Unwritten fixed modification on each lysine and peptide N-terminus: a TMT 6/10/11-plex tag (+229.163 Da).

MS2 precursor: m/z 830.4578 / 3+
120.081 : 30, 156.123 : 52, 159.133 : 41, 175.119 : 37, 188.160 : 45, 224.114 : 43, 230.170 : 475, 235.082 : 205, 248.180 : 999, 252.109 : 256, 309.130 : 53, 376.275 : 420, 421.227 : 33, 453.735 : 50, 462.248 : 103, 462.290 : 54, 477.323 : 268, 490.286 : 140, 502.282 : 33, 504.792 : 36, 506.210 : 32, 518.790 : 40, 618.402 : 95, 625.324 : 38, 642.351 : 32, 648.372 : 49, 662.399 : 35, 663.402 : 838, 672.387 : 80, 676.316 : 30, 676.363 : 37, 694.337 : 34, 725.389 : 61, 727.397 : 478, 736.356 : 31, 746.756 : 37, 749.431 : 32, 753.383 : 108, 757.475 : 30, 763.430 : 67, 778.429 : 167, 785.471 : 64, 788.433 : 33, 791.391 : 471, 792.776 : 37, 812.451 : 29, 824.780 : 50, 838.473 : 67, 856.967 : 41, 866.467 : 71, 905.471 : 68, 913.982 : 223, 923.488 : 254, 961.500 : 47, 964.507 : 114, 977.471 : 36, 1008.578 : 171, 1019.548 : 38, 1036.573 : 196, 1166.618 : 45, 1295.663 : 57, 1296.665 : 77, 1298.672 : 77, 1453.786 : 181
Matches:
1. NPGSVGPIGPPGPPGFPGSSGAK (25%)
Neutral mass: 2488.352 Da
Fragment annotation: immonium F 120.081; y1 376.275; y9^2 518.790; prec-NH3^3 824.780; b7 838.473; y17-NH3^2 866.467; b9 1008.578; y9-NH3 1019.548; y9 1036.573

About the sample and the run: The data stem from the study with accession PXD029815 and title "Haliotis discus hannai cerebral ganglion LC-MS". The sample analysed here came from Haliotis discus hannai. Conditions of this sample: run type: fraction series; material: cerebral ganglion; time of day: 00:00 (group D) and 12:00 (group L) mixed in TMT set. The digesting enzyme was trypsin. The measurements used LTQ FT as the mass spectrometer and HCD for fragmentation.